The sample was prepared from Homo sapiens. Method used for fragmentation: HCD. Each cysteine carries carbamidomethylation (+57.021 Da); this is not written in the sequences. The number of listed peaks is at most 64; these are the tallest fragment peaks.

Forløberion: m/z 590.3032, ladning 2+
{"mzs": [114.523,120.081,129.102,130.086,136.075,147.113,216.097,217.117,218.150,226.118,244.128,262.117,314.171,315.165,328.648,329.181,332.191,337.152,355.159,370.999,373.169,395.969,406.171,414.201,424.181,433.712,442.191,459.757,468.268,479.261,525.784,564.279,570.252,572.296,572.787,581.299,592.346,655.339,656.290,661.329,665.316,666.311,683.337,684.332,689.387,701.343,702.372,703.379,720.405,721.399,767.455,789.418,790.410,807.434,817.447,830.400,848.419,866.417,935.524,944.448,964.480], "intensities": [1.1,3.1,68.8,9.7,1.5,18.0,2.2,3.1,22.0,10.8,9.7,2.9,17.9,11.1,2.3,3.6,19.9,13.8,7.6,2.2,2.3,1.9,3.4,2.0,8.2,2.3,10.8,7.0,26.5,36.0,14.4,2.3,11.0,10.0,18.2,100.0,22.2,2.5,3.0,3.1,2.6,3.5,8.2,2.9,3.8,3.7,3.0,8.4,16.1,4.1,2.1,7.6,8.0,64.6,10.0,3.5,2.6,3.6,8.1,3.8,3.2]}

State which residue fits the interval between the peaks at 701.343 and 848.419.
gap=147.076; residue=phenylalanine (F); residue mass=147.068

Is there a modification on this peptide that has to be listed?
No reportable modification.

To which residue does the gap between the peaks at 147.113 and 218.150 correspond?
The step is 71.037; alanine (A) has residue mass 71.037 and matches it.

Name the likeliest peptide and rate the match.
#1 EDKSQLFNAK [99%]

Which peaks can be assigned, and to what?
147.113 y1 | 218.150 y2 | 332.191 y3 | 479.261 y4 | 592.346 y5 | 720.405 y6 | 807.434 y7 | 935.524 y8 | 468.268 y8(2+) | 525.784 y9(2+) | 373.169 b3 | 701.343 b6 | 848.419 b7 | 129.102 y1-H2O | 130.086 y1-NH3 | 315.165 y3-NH3 | 703.379 y6-NH3 | 789.418 y7-H2O | 790.410 y7-NH3 | 459.757 y8-NH3(2+) | 355.159 b3-H2O | 442.191 b4-H2O | 570.252 b5-H2O | 683.337 b6-H2O | 684.332 b6-NH3 | 830.400 b7-H2O | 944.448 b8-H2O | 581.299 p-H2O(2+) | 216.097 int SQ | 244.128 int DK | 262.117 int FN | 329.181 int SQL | 120.081 immonium F

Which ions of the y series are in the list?
y1, y2, y3, y4, y5, y6, y7, y8 and y9.

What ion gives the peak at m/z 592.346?
m/z 592.346 = y5; the last 5 residues (LFNAK), charge 1+.

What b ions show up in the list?
b3, b6 and b7.